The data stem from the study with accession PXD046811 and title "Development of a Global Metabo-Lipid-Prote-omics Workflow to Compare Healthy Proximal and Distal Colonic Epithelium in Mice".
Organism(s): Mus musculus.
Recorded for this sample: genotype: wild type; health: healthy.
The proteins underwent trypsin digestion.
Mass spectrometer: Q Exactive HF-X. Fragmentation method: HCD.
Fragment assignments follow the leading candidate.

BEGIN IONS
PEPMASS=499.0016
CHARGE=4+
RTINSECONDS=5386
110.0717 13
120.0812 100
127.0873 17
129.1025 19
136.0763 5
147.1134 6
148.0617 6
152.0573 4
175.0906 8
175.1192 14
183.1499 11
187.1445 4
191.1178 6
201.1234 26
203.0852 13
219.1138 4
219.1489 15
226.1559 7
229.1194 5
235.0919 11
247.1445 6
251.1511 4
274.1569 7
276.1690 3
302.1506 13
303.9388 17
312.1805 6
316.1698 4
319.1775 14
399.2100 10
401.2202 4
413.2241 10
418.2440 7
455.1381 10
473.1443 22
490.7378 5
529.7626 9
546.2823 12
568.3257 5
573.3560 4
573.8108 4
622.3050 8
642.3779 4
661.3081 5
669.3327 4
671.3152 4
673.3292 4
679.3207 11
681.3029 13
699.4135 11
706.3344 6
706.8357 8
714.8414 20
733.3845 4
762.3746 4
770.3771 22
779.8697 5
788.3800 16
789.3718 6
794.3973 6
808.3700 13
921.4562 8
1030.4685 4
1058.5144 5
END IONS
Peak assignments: 175.1192 (y1 +R); 312.1805 (y2 +H); 399.2100 (y3 +S); 546.2823 (y4 +F); 661.3081 (y5 +D); 808.3700 (y6 +F); 921.4562 (y7 +L); 1058.5144 (y8 +H); 529.7626 (y8++); 622.3050 (y10++ +GQ); 679.3207 (y11++ +N); 714.8414 (y12++ +A); 788.3800 (y13++ +F); 319.1775 (b2 +FK(carb)); 418.2440 (b3 +V); 706.3344 (y12-NH3++); 779.8697 (y13-NH3++); 302.1506 (b2-NH3); 401.2202 (b3-NH3); 274.1569 (b4-H2O++); 789.3718 (b13-NH3++); 191.1178 (internal FA-CO); 219.1138 (internal FA); 219.1489 (internal VF-CO); 247.1445 (internal VF); 251.1511 (internal HL); 110.0717 (imm(H)); 120.0812 (imm(F)); 706.8357 (y12-NH3++ isotope)
Assignment: FK(carb)VFANGQHLFDFSHR (0.60); or (carb)-FKVFANGQHLFDFSHR (0.30)
Same sequence; the site is what is uncertain.
From protein: Galectin-4 (Lgals4, Q8K419)
Organism: Mus musculus
Precursor neutral mass: 1991.977 Da